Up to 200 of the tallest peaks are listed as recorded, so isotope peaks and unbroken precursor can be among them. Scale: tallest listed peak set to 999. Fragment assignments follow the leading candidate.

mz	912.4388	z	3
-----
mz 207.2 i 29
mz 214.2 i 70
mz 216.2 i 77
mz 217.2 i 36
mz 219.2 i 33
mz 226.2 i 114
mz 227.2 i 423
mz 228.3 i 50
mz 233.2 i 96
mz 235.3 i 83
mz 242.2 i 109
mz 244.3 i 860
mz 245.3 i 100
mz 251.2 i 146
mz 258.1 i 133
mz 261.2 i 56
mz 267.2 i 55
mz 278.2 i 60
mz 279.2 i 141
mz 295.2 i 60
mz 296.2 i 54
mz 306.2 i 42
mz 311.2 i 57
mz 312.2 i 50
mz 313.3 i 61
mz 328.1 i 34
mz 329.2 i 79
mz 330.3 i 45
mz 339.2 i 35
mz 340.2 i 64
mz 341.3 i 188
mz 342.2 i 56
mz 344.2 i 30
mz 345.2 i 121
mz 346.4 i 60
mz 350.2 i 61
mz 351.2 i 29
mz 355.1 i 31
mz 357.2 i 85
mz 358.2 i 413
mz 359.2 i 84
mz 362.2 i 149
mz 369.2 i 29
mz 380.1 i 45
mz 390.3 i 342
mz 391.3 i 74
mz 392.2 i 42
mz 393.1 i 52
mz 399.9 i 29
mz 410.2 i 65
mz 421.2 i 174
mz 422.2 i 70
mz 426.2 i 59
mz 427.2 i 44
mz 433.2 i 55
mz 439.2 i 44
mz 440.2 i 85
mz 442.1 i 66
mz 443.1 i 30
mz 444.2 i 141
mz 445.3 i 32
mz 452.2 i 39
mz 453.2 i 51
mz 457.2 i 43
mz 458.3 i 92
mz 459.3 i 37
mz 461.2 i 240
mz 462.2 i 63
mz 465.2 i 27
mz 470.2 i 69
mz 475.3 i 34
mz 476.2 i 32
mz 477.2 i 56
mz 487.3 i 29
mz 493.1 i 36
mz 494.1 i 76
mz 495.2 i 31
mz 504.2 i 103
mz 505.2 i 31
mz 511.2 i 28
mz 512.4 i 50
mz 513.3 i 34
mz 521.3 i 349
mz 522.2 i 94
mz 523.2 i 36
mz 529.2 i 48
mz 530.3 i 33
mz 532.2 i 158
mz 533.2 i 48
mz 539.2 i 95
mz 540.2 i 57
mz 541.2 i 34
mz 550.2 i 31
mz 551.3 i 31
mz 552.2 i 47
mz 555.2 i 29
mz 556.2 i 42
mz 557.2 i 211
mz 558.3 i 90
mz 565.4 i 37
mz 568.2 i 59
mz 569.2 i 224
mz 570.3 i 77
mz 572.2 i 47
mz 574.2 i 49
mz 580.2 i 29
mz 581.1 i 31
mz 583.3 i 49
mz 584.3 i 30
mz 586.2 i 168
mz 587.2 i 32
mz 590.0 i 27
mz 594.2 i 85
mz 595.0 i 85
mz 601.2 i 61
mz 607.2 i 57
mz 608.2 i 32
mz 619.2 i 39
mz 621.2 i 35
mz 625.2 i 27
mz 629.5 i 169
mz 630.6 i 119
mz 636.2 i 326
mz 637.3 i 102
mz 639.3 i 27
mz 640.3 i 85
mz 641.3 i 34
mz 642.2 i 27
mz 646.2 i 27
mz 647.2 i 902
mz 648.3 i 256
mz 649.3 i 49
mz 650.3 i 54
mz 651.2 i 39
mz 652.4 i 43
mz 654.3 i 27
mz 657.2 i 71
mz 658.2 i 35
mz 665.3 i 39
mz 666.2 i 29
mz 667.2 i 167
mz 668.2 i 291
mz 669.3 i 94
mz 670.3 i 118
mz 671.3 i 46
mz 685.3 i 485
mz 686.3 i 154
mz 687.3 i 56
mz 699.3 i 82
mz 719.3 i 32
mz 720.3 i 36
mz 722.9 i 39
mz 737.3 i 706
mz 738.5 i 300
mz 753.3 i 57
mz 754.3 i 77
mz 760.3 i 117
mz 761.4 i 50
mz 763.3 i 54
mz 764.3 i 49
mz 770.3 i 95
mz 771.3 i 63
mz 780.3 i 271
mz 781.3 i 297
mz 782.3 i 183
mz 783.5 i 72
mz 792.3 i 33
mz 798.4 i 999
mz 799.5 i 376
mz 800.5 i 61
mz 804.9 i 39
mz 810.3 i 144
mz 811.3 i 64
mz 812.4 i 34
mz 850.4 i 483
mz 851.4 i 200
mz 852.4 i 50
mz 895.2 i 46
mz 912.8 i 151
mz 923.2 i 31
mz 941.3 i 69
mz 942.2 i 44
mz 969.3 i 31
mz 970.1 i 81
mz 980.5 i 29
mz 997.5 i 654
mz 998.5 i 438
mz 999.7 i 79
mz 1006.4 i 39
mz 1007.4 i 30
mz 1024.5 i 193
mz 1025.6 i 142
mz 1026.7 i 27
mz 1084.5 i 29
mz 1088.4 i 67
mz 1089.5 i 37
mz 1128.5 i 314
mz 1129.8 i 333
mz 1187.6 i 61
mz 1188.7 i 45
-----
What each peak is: 244.3 -> y2 +PK, 358.2 -> y3 +N, 521.3 -> y4 +Y, 636.2 -> y5 +D, 737.3 -> y6 +T, 850.4 -> y7 +I, 997.5 -> y8 +F, 1128.5 -> y9 +M, 242.2 -> b2 +QL, 329.2 -> b3 +S, 457.2 -> b4 +Q, 586.2 -> b5 +E, 685.3 -> b6 +V, 798.4 -> b7 +I, 1024.5 -> b9 +PE, 1187.6 -> b10 +Y, 226.2 -> y2-H2O, 227.2 -> y2-NH3, 504.2 -> y4-NH3, 440.2 -> b4-NH3, 359.2 -> y3 isotope, 505.2 -> y4-NH3 isotope, 522.2 -> y4 isotope, 587.2 -> b5 isotope, 637.3 -> y5 isotope, 686.3 -> b6 isotope, 738.5 -> y6 isotope, 799.5 -> b7 isotope, 851.4 -> y7 isotope, 998.5 -> y8 isotope, 1025.6 -> b9 isotope, 1188.7 -> b10 isotope
Peptide call: QLSQEVIPEYAADYMFITDYNPK
Probability: 99%
Other possibilities: none close
Formula: C125H183N27O40S; Monoisotopic mass: 2734.2836 Da; Precursor error: +4.0 ppm; Backbone bonds with an ion: 16 of 22; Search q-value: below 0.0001; Protein match: Iron(3+)-hydroxamate-binding protein YxeB (yxeB, P54941); Taxon: Bacillus subtilis; Neutral mass: 2734.295 Da; Stretches of unproven order: Q1-L2, P8-E9, A11-Y14, P22-K23

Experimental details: The material is from Bacillus subtilis subsp. subtilis NCIB 3610 = ATCC 6051 = DSM 10. The sample: strain: NCIB 3610; material: pellicle biofilm cells; time: 28 h. Proteolysis was carried out with trypsin. Fragmentation: HCD. Fragment masses are of low resolution, good to about 0.5 m/z.